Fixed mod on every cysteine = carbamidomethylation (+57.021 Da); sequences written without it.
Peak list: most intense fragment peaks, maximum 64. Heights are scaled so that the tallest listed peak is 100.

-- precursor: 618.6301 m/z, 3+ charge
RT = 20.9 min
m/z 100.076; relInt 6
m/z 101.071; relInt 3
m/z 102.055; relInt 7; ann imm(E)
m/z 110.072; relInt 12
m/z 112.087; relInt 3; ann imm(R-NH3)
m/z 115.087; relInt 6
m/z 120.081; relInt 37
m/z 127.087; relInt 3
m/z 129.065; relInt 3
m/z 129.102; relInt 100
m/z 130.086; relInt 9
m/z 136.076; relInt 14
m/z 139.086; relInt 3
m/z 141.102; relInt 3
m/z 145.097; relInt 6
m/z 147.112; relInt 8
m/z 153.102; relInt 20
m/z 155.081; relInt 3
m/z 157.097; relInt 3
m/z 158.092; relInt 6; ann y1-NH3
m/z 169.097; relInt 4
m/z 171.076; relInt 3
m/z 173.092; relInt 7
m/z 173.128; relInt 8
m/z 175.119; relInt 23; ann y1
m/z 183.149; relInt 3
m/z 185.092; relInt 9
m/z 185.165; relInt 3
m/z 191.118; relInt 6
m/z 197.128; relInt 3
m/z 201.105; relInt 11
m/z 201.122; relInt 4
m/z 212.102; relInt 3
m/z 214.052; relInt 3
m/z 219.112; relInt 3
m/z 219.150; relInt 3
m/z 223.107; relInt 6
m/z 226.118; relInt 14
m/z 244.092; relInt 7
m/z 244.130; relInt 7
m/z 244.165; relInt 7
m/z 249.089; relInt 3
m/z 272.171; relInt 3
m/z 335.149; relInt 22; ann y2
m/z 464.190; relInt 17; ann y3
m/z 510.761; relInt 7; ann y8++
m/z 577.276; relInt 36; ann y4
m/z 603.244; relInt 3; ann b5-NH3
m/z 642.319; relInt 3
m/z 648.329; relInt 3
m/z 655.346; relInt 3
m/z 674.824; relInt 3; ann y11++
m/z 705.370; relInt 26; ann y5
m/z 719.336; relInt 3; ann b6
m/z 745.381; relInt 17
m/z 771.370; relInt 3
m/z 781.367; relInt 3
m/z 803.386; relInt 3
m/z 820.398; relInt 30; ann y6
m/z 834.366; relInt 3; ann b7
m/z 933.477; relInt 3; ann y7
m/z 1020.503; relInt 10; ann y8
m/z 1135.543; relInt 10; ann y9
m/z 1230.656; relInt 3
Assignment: KTM[Oxidation]ENVDSLDKLECR (confidence 0.99)
Modified residues: oxidation on M3; Calculated mass: 1852.8659 Da; Cleavages seen: 10 of 14; From protein: Paired amphipathic helix protein Sin3a (SIN3A, Q96ST3); Position in protein: 1154-1168; Taxon: Homo sapiens

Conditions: The sample is from Homo sapiens. The sample: strain: primary human umbilical vein endothelial cells (HUVEC); material: cells; extract: nuclear protein fraction; treatment: untreated control; method: Q Exactive, data-dependent label-free. Enzyme: trypsin. MS/MS fragmentation: HCD.